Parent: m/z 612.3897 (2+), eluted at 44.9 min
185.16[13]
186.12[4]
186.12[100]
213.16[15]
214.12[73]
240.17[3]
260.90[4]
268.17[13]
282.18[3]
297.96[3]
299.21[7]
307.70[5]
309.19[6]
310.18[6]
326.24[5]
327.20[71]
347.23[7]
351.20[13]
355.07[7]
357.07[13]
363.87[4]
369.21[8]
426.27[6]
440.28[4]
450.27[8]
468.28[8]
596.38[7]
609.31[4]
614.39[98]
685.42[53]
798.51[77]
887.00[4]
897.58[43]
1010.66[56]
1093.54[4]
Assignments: 186.12: a2, 614.39: y6, 798.51: y8, 214.12: b2, 327.20: b3, 1010.66: y10, 685.42: y7, 897.58: y9, 213.16: internal VL, 268.17: internal PGL, 185.16: internal VL-CO, 369.21: internal PGLT, 468.28: internal PGLTV, 347.23: y3, 596.38: y6-H2O, 299.21: a3, 426.27: b4, 310.18: b3-NH3, 309.19: b3-H2O, 307.70: y6++, 326.24: internal LVI, 440.28: y9-H2O++, 282.18: internal IAP
Match: NVLVIAPGLTVK [almost certain]
Formula: C57H102N14O15 | Monoisotopic mass: 1222.7649 Da | Backbone bonds with an ion: 6 of 11

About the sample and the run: This one is from Chlorobaculum tepidum TLS. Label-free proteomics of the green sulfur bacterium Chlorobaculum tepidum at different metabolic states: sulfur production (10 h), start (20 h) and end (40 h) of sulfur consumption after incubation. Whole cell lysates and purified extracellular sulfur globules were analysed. Experimental condition: material: extracellular sulfur globules; time: 20 hours post incubation. enzyme=trypsin. Fragmentation: HCD.